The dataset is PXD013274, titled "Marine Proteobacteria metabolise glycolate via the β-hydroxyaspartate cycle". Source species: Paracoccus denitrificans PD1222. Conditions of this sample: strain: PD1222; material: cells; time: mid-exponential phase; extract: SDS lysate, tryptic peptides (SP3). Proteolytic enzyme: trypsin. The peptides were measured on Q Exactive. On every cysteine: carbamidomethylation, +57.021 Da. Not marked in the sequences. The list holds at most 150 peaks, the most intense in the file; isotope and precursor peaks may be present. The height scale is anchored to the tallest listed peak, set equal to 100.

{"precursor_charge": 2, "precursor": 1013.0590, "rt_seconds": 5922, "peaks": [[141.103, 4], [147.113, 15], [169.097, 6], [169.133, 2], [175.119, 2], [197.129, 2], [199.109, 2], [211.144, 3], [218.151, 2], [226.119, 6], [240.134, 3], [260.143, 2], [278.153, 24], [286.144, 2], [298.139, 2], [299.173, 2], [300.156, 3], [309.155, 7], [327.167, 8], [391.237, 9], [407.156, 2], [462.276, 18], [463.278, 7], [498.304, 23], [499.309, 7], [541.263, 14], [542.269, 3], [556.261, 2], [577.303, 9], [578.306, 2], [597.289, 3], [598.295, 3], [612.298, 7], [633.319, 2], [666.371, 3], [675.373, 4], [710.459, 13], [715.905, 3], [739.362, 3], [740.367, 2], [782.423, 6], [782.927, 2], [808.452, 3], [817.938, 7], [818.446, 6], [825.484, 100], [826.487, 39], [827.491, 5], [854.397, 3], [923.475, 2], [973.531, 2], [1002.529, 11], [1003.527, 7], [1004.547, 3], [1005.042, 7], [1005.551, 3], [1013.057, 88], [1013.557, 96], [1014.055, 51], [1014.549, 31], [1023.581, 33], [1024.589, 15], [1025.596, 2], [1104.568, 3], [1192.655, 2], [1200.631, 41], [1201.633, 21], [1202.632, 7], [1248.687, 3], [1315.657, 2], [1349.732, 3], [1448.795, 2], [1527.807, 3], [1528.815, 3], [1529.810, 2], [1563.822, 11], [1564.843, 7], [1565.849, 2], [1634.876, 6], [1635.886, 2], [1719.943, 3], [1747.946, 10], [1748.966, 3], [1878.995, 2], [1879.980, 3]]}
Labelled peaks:
147.113	y1
199.109	int. PT
226.119	int. PQ
260.143	y2-H2O
278.153	y2
300.156	int. DAL
309.155	int. TPQ-H2O
327.167	int. TPQ
391.237	y3
462.276	y4
463.278	y4 isotope
498.304	b4
499.309	b4 isotope
541.263	int. PQTVD
542.269	int. PQTVD isotope
577.303	y5
578.306	y5 isotope
612.298	int. PQTVDA
666.371	b12-H2O(2+)
675.373	b12(2+)
710.459	b6
715.905	b13-H2O(2+)
782.423	b14(2+)
782.927	b14(2+) isotope
808.452	b7-NH3
817.938	b15(2+)
818.446	b15(2+) isotope
825.484	b7
826.487	b7 isotope
827.491	b7 2nd isotope
1002.529	y9
1003.527	y9 isotope
1004.547	p-NH3(2+)
1005.042	p-NH3(2+) isotope
1005.551	p-NH3(2+) 2nd isotope
1013.057	p(2+)
1013.557	p(2+) isotope
1014.055	p(2+) 2nd isotope
1014.549	p(2+) 3rd isotope
1023.581	b9
1024.589	b9 isotope
1025.596	b9 2nd isotope
1200.631	y11
1201.633	y11 isotope
1202.632	y11 2nd isotope
1248.687	b11
1315.657	y12
1349.732	b12
1448.795	b13
1527.807	y14
1528.815	y14 isotope
1529.810	y14 2nd isotope
1563.822	b14
1634.876	b15
1635.886	b15 isotope
1747.946	b16
1878.995	b17
Likeliest peptide: RLLDIVDPTPQTVDALMK (prob. 99%)
Modifications: none
Molecular formula: C89H153N23O28S
Calculated monoisotopic mass: 2024.0976 Da
Cleavages seen: 11 of 17
Order not shown by the fragments: R1-D4, I5-V6, P8-T9, P10-Q11